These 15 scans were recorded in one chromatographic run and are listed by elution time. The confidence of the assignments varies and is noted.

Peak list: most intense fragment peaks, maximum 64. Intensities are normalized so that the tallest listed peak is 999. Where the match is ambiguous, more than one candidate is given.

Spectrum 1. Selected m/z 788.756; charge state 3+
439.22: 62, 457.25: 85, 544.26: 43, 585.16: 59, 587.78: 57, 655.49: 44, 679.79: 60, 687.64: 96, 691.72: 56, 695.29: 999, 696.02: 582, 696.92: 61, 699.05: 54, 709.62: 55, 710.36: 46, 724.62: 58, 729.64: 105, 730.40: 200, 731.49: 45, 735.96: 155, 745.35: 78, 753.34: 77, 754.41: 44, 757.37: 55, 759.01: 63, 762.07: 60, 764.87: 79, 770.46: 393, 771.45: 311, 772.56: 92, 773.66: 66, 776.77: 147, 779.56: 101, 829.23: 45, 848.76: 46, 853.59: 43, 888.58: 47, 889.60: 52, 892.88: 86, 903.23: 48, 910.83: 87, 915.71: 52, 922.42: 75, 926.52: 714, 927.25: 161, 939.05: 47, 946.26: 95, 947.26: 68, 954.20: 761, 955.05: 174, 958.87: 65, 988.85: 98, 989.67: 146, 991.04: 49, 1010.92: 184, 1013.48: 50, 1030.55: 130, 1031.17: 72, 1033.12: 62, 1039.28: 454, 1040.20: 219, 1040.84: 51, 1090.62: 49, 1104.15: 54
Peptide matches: {"ASQGISNYLAWYQQKPGKVPK with an M+1 precursor": "low, 50%", "ASQGISN[+0.9840]YLAWYQQKPGKVPK": "very low, 15%", "something unlisted": "very low, 35%"}
The extra dalton could be deamidation or an isotope peak.
Labelled peaks for the first candidate: 439.22 (b5-H2O), 457.25 (b5), 544.26 (b6), 735.96 (y19³⁺), 853.59 (y14²⁺), 910.83 (y15²⁺), 954.20 (y16²⁺), 1010.92 (b18²⁺ or y17²⁺), 1039.28 (y18²⁺)

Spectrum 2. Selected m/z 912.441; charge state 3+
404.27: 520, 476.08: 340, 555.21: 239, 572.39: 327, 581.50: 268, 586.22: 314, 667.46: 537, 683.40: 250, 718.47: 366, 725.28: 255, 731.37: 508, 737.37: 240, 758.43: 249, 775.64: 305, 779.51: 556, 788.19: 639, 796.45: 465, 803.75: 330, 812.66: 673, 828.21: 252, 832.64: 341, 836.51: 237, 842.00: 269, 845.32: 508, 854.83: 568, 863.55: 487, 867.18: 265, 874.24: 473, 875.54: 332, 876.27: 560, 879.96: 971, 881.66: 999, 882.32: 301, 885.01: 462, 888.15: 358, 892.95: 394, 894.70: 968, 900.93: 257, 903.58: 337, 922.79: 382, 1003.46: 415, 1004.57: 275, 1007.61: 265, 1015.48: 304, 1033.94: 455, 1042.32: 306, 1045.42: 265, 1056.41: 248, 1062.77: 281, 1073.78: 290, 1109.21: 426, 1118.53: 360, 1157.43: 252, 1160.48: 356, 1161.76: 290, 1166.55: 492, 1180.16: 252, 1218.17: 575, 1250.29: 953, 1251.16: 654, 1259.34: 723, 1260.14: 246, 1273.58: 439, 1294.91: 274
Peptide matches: {"GDVAFVKDQTVIQNTDGNNNEAWAK with an M+1 precursor": "moderate, 65%", "GDVAFVKDQ[+0.9840]TVIQNTDGNNNEAWAK": "very low, 10%", "something unlisted": "very low, 25%"}
The extra dalton could be deamidation or an isotope peak.
Labelled peaks for the first candidate: 404.27 (y3), 667.46 (y12²⁺), 718.47 (y6), 731.37 (y13²⁺), 758.43 (b14²⁺), 788.19 (y14²⁺), 832.64 (y7 or b8), 888.15 (y16²⁺), 1003.46 (y9), 1004.57 (y9 13C), 1073.78 (y19²⁺), 1118.53 (y10), 1157.43 (b22-H2O²⁺ or b22-NH3²⁺), 1160.48 (b11), 1259.34 (b23²⁺), 1273.58 (b12), 1294.91 (b24²⁺)

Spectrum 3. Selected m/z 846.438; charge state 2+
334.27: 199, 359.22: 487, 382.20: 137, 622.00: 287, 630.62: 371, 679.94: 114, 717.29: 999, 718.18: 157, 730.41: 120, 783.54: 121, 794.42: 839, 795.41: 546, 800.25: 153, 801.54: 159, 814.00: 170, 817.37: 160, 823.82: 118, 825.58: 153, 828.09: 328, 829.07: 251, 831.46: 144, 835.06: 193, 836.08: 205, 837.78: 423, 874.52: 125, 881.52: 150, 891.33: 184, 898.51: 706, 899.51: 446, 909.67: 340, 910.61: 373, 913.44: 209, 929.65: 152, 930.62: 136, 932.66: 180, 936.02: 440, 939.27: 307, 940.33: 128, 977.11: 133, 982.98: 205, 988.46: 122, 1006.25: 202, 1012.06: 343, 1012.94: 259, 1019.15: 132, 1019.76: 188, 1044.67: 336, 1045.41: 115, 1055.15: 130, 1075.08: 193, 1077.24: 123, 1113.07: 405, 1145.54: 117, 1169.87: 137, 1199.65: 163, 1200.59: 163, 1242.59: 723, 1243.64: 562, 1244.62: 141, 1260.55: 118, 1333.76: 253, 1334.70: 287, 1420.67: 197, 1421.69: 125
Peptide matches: {"SVFVPPRDGFFGNPR": "moderate, 80%", "something unlisted": "very low, 20%"}
Labelled peaks: 334.27 (b3), 630.62 (y11²⁺), 679.94 (y12²⁺), 783.54 (b7), 794.42 (y7), 795.41 (y7 13C), 837.78 (precursor-H2O²⁺), 881.52 (b8-NH3), 898.51 (b8), 899.51 (b8 13C), 909.67 (y8), 1145.54 (y10-NH3), 1420.67 (b13), 1421.69 (b13 13C)

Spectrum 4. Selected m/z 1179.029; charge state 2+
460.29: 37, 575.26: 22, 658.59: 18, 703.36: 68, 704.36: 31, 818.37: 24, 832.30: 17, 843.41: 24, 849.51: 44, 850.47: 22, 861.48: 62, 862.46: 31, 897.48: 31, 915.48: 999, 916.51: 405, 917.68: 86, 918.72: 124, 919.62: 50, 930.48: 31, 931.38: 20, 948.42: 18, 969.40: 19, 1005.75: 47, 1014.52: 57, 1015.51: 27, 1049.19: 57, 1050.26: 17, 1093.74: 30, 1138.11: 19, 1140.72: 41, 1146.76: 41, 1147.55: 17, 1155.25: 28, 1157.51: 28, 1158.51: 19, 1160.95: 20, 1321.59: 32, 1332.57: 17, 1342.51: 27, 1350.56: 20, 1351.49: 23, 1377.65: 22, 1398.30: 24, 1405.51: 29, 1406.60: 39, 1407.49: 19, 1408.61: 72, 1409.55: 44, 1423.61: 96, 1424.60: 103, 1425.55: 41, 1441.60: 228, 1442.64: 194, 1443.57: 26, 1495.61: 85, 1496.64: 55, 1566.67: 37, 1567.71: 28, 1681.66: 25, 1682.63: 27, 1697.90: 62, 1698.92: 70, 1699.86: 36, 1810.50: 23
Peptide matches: {"GLTFQQN[+0.9840]ASSM[+15.9949]C[+57.0215]VPDQDTAIR with an M+1 precursor": "high, 90%"}
Labelled peaks: 460.29 (y4), 575.26 (y5), 703.36 (y6), 704.36 (y6 13C), 818.37 (y7), 843.41 (b8-H2O), 861.48 (b8), 862.46 (b8 13C), 897.48 (y8-H2O), 915.48 (y8), 916.51 (y8 13C), 930.48 (b9-H2O), 948.42 (b9), 1014.52 (y9), 1015.51 (y9 13C), 1157.51 (y10-NH3), 1158.51 (y10-NH3 13C), 1321.59 (y11), 1342.51 (b12), 1408.61 (y12), 1409.55 (y12 13C), 1423.61 (b13-H2O), 1424.60 (b13-NH3), 1425.55 (b13-NH3 13C), 1441.60 (b13), 1442.64 (b13 13C), 1495.61 (y13), 1496.64 (y13 13C), 1566.67 (y14), 1567.71 (y14 13C), 1681.66 (y15), 1682.63 (y15 13C)

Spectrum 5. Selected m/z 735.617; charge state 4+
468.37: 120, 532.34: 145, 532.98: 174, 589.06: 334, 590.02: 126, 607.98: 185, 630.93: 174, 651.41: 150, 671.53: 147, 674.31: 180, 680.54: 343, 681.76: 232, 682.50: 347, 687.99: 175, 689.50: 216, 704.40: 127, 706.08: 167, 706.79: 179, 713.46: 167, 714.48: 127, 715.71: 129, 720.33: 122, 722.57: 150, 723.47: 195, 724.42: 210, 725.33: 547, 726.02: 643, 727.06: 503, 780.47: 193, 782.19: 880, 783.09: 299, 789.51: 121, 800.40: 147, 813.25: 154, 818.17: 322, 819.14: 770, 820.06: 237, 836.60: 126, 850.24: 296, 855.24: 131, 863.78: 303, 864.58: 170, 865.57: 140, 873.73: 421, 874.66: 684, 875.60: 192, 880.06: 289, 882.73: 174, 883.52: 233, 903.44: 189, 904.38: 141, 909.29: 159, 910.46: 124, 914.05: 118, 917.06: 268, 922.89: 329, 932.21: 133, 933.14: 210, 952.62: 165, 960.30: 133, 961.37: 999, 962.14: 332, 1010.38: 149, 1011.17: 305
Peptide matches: {"SSQSLVHSDGN[+0.9840]TYLSWLQQRPGQPPR": "low, 45%", "SSQ[+0.9840]SLVHSDGNTYLSWLQQRPGQPPR": "very low, 35%", "something unlisted": "very low, 20%"}
Localization is not certain.
Labelled peaks for the first candidate: 589.06 (y10²⁺), 607.98 (b12²⁺), 651.41 (y6), 689.50 (b13²⁺), 782.19 (y13²⁺), 789.51 (b15²⁺ or y7-H2O), 863.78 (y14²⁺), 882.73 (b16²⁺), 914.05 (y15²⁺), 922.89 (y24³⁺ or b25³⁺)

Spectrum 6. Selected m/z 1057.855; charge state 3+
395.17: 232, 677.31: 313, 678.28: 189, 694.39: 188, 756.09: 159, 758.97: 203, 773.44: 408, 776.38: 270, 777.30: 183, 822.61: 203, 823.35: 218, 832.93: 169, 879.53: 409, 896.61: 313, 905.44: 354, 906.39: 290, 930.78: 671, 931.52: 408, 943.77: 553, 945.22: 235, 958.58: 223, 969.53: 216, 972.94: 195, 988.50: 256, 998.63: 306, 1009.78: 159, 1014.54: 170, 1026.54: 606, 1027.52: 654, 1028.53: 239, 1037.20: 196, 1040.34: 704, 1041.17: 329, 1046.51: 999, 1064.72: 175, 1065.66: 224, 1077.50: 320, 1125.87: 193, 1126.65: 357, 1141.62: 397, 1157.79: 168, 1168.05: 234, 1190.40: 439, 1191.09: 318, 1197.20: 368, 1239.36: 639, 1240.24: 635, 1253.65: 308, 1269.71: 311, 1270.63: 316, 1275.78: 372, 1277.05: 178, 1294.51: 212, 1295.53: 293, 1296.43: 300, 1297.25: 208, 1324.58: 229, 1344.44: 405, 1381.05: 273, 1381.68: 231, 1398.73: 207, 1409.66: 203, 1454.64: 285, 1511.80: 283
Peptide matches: {"QQTQHAVEGDCDIHVLKQDGQFSVLFTK": "high, 90%"}
Labelled peaks: 395.17 (y3), 694.39 (y6 or b6), 756.09 (y13²⁺), 776.38 (b7-NH3), 822.61 (b15-H2O²⁺), 930.78 (y16²⁺), 969.53 (y8), 988.50 (y17²⁺), 1026.54 (y9), 1064.72 (b19-H2O²⁺), 1125.87 (y20²⁺), 1141.62 (y10), 1190.40 (y21²⁺), 1239.36 (b22²⁺ or y22²⁺), 1269.71 (y11), 1294.51 (b12-H2O), 1295.53 (b12-NH3), 1296.43 (b12-NH3 13C), 1398.73 (y25-H2O²⁺)

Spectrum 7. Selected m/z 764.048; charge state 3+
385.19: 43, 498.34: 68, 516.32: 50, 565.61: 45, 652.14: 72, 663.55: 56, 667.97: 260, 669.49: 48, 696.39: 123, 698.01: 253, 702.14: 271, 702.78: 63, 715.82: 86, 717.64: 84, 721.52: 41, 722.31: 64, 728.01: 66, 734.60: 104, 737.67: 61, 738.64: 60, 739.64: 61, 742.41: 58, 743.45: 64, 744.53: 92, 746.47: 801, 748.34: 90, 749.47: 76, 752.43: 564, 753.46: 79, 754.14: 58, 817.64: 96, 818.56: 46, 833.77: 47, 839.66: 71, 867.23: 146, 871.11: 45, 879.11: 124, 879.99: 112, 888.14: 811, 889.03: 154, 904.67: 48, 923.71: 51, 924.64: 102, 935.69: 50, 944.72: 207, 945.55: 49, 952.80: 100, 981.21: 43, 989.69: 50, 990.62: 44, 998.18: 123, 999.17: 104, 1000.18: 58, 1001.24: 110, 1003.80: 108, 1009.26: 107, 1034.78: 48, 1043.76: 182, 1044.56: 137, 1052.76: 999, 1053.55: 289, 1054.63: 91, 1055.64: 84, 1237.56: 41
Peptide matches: {"LAGKPTHVNVSVVMAEVDGTCY": "moderate, 65%", "something unlisted": "very low, 35%"}
Labelled peaks: 652.14 (b13²⁺), 717.64 (b14²⁺), 752.43 (b15²⁺), 817.64 (b16²⁺), 867.23 (b17²⁺), 924.64 (b18²⁺), 952.80 (b19²⁺ or y18-NH3²⁺), 1003.80 (b20²⁺)

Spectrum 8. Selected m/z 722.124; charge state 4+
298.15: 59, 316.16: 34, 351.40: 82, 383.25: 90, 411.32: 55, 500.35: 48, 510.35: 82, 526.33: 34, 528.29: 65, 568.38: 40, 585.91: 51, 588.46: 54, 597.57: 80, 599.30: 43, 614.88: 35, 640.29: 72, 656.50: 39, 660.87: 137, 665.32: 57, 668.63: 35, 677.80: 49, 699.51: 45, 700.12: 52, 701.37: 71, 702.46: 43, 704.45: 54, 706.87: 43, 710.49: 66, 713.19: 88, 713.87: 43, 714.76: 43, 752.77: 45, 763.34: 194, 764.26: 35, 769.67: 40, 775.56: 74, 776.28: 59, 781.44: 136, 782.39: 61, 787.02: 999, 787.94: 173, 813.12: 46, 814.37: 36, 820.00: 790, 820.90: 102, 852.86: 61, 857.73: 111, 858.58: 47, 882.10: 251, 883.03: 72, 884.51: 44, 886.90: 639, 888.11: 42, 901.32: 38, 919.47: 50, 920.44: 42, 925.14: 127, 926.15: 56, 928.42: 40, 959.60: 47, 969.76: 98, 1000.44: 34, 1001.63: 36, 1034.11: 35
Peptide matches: {"LDSLVAQQLQSKN[+0.9840]EC[+57.0215]GILADPKGPFR": "moderate, 70%", "LDSLVAQQLQ[+0.9840]SKNEC[+57.0215]GILADPKGPFR": "very low, 10%", "LDSLVAQ[+0.9840]QLQSKNEC[+57.0215]GILADPKGPFR": "very low, 10%", "LDSLVAQQ[+0.9840]LQSKNEC[+57.0215]GILADPKGPFR": "very low, 5%"}
Localization is not certain.
Labelled peaks for the first candidate: 298.15 (b3-H2O), 316.16 (b3), 351.40 (y6²⁺), 510.35 (b5-H2O), 528.29 (b5), 599.30 (b6), 701.37 (y6), 763.34 (y20³⁺), 787.02 (y21³⁺), 820.00 (y22³⁺), 857.73 (y23³⁺), 886.90 (b16²⁺), 925.14 (y25³⁺), 959.60 (y17²⁺)

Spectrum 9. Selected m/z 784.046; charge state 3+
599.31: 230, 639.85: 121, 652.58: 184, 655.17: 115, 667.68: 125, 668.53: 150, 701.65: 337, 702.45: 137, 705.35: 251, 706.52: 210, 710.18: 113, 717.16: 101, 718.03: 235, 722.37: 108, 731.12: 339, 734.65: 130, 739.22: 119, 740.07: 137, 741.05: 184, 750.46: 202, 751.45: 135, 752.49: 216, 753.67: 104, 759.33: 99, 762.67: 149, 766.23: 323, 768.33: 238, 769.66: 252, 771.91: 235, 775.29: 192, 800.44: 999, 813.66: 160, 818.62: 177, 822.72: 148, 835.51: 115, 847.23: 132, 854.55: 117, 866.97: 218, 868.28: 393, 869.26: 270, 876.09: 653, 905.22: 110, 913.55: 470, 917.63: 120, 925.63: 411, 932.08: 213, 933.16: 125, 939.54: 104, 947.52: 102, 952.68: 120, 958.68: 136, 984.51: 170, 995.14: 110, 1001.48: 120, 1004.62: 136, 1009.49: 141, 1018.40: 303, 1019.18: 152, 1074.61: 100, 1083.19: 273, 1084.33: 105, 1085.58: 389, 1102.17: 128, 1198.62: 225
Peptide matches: {"LAGKPTHINVSVVM[+15.9949]AEADGTC[+57.0215]Y with an M+1 precursor": "very low, 30%", "something unlisted": "moderate, 70%"}
Labelled peaks: 705.35 (b7), 800.44 (b8-H2O), 818.62 (b8), 868.28 (b17²⁺), 925.63 (b18²⁺), 1004.62 (b20²⁺), 1083.19 (y20²⁺)

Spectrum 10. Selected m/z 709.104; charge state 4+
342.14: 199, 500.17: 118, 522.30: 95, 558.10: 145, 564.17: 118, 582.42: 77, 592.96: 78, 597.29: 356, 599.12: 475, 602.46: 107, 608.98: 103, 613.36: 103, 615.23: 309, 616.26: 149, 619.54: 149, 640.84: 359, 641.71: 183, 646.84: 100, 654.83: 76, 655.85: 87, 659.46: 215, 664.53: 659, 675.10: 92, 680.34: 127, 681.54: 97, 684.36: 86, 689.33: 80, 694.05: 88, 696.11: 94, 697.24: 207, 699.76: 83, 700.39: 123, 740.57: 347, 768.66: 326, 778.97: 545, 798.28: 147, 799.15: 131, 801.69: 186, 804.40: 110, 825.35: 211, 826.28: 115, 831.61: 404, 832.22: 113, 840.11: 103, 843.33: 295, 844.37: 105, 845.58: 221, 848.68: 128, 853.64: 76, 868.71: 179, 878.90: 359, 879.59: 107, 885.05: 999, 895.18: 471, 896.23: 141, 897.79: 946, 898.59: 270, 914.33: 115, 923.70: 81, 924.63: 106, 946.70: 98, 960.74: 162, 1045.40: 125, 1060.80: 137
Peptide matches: {"TIDRLAGKPTHVN[+0.9840]VSVVMAEVDGTC[+57.0215]Y": "moderate, 75%", "something unlisted": "very low, 25%"}
Labelled peaks: 342.14 (y2), 500.17 (y4), 582.42 (b5-NH3), 599.12 (b5), 615.23 (y5), 616.26 (y5 13C), 640.84 (b18³⁺), 664.53 (b19³⁺), 694.05 (b13-H2O²⁺), 740.57 (b21³⁺), 778.97 (b22³⁺), 825.35 (y7-H2O), 826.28 (y7-H2O 13C), 831.61 (b24³⁺), 843.33 (y7), 844.37 (y7 13C), 845.58 (b16²⁺), 885.05 (b25³⁺), 895.18 (b17²⁺), 914.33 (y8), 960.74 (b18²⁺), 1045.40 (y9), 1060.80 (b20²⁺)

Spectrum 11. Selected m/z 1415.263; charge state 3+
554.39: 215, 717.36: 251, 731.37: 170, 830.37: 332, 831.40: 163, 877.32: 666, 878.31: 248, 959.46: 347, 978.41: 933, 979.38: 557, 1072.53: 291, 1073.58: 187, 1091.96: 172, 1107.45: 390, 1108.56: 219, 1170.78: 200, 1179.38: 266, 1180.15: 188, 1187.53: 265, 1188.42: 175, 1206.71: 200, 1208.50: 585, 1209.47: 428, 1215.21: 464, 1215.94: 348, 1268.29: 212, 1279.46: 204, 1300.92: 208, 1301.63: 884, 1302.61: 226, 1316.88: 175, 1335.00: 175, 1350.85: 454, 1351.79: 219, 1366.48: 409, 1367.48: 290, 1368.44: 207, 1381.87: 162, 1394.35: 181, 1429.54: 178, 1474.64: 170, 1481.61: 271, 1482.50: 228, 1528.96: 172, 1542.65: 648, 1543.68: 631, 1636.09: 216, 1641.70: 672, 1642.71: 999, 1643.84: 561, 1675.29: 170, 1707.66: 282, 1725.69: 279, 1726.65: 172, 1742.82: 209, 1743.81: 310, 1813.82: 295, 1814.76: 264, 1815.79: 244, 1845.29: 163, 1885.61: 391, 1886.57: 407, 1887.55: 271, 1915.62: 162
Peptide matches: {"KC[+57.0215]DPTEVELDN[+0.9840]QIVTATQSN[+0.9840]IC[+57.0215]DEDSATETC[+57.0215]YTYDR": "very low, 25%", "KC[+57.0215]DPTEVELDN[+0.9840]QIVTATQ[+0.9840]SNIC[+57.0215]DEDSATETC[+57.0215]YTYDR": "very low, 25%", "KC[+57.0215]DPTEVELDNQIVTATQSN[+0.9840]IC[+57.0215]DEDSATETC[+57.0215]YTYDR with an M+1 precursor": "very low, 20%", "KC[+57.0215]DPTEVELDNQ[+0.9840]IVTATQSNIC[+57.0215]DEDSATETC[+57.0215]YTYDR with an M+1 precursor": "very low, 10%", "something unlisted": "very low, 20%"}
Labelled peaks for the first candidate: 554.39 (y4 or y8²⁺), 717.36 (y5), 731.37 (b6), 830.37 (b7), 831.40 (b7 13C), 877.32 (y6), 878.31 (y6 13C), 959.46 (b8), 978.41 (y7), 979.38 (y7 13C), 1072.53 (b9), 1073.58 (b9 13C), 1091.96 (y18-H2O²⁺), 1107.45 (y8), 1108.56 (y8 13C), 1187.53 (b10), 1188.42 (b10 13C), 1206.71 (y20-H2O²⁺), 1208.50 (y9), 1209.47 (y9 13C), 1215.21 (y20²⁺), 1279.46 (y10), 1301.63 (y22²⁺), 1350.85 (y23²⁺), 1366.48 (y11), 1367.48 (y11 13C), 1481.61 (y12), 1482.50 (y12 13C), 1528.96 (y26²⁺), 1642.71 (b14), 1643.84 (b14 13C), 1675.29 (b30-H2O²⁺), 1707.66 (y29²⁺ or y14-H2O), 1725.69 (y14), 1726.65 (y14 13C), 1743.81 (b15), 1885.61 (y15), 1886.57 (y15 13C)

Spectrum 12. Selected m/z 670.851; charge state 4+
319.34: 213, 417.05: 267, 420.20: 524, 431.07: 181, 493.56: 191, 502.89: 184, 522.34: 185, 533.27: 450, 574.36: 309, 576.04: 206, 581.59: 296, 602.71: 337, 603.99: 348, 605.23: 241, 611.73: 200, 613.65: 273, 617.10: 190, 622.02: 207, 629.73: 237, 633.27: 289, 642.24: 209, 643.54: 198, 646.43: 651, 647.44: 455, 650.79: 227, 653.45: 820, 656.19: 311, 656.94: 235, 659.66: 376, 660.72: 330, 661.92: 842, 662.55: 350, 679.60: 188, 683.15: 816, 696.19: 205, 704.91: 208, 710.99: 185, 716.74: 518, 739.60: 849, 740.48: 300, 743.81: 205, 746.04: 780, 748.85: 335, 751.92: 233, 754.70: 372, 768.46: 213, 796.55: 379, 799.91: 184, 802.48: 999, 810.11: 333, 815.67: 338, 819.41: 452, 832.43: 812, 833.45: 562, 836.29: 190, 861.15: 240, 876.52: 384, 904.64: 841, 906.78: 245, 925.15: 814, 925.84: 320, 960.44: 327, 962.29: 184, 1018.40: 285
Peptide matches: {"MVSHHN[+0.9840]LTTGATLINEQWLLTTAK": "low, 45%", "MVSHHNLTTGATLIN[+0.9840]EQWLLTTAK": "very low, 25%", "something unlisted": "very low, 30%"}
Localization is not certain.
Labelled peaks for the first candidate: 319.34 (y3), 420.20 (y4), 493.56 (b14³⁺), 533.27 (y5), 576.04 (b11²⁺), 617.10 (b17³⁺ or b12-H2O²⁺), 646.43 (y6), 683.15 (b13²⁺), 739.60 (b14²⁺), 796.55 (b15²⁺), 832.43 (y7), 833.45 (y7 13C), 861.15 (b16²⁺), 925.15 (b17²⁺), 960.44 (y8), 1018.40 (b18²⁺)

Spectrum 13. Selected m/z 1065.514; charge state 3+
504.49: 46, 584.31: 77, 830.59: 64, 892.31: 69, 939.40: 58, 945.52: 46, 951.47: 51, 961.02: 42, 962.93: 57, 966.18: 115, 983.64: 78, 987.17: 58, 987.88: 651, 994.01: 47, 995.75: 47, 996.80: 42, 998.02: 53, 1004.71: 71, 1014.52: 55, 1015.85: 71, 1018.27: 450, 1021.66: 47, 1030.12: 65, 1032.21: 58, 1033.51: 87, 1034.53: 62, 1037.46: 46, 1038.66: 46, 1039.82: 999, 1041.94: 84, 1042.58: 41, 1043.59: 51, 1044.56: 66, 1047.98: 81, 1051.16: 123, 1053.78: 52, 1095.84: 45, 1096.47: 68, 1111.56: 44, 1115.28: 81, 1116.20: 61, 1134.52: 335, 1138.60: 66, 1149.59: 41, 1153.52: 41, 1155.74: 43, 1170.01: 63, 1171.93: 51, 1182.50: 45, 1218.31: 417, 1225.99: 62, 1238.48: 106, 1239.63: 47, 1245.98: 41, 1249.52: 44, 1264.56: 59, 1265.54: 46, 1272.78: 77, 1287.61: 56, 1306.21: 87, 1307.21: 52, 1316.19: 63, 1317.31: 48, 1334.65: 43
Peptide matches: not identified

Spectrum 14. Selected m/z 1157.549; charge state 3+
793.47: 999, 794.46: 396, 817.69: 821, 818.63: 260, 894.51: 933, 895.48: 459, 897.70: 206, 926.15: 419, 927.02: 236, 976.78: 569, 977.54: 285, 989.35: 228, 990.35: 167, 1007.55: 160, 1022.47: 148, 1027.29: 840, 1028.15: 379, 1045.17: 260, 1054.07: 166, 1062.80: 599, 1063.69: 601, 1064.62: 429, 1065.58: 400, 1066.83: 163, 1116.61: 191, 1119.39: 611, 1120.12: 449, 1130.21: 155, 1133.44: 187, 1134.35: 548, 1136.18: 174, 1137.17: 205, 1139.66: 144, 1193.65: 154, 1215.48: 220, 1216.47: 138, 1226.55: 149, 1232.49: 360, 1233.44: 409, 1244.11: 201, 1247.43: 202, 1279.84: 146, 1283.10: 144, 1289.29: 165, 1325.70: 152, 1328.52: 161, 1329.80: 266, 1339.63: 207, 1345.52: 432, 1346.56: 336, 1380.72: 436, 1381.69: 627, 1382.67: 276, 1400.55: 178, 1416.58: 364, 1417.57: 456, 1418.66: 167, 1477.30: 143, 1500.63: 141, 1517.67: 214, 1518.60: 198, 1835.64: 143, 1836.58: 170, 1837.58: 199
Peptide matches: {"FDFQGTC[+57.0215]N[+0.9840]YVLATTGC[+57.0215]PGVSTQ[+0.9840]GLTPFTVTTK": "low, 50%", "FDFQ[+0.9840]GTC[+57.0215]NYVLATTGC[+57.0215]PGVSTQ[+0.9840]GLTPFTVTTK": "very low, 30%", "something unlisted": "very low, 20%"}
Localization is not certain.
Labelled peaks for the first candidate: 793.47 (y7), 794.46 (y7 13C), 817.69 (y16²⁺), 894.51 (y8), 895.48 (y8 13C), 976.78 (y19²⁺), 1007.55 (y9), 1027.29 (y20²⁺), 1054.07 (y21-H2O²⁺), 1062.80 (y21²⁺), 1064.62 (y10), 1119.39 (y22²⁺), 1134.35 (b9), 1139.66 (b21²⁺), 1193.65 (y11), 1215.48 (b10-H2O), 1232.49 (b23²⁺), 1233.44 (b10), 1289.29 (b24²⁺), 1328.52 (b11-H2O), 1339.63 (b25²⁺), 1381.69 (y13), 1382.67 (y13 13C), 1400.55 (b12-NH3), 1417.57 (b12), 1418.66 (b12 13C), 1500.63 (b13-H2O)

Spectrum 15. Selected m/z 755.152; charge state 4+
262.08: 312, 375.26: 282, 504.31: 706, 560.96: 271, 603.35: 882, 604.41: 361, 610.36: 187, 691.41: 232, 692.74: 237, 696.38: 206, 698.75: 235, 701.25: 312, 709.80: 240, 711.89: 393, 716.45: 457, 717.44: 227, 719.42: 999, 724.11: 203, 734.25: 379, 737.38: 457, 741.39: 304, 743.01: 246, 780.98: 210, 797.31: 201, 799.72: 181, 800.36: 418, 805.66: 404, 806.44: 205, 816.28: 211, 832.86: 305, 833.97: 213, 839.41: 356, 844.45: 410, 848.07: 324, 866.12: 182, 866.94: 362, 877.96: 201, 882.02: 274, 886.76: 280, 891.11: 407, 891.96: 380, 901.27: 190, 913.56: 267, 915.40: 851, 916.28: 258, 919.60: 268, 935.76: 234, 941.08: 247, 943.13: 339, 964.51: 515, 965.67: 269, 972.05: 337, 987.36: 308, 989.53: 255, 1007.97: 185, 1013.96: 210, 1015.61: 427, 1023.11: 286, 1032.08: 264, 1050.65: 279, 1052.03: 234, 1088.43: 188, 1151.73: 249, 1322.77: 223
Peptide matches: {"VVHAVEVALATFNAESN[+0.9840]GSYLQLVEISR": "moderate, 70%", "VVHAVEVALATFNAESNGSYLQLVEISR with an M+1 precursor": "very low, 25%"}
Labelled peaks for the first candidate: 262.08 (y2), 375.26 (y3), 504.31 (y4), 560.96 (y9²⁺), 603.35 (y5), 604.41 (y5 13C), 711.89 (b14²⁺), 716.45 (y6), 717.44 (y6 13C), 844.45 (y7), 891.11 (y16²⁺), 964.51 (y17²⁺), 989.53 (b10), 1050.65 (y19²⁺), 1151.73 (b22²⁺)

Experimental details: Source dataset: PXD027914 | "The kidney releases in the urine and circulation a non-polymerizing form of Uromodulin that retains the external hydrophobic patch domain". The sample was sourced from Homo sapiens. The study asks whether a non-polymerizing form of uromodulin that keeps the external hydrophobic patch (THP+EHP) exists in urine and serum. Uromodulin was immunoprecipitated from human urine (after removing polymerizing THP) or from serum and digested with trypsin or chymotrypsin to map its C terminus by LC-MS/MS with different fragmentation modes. enzyme=trypsin. The technique used to fragment the peptides was CID. Low-resolution MS/MS; allow 0.5 m/z on fragment masses.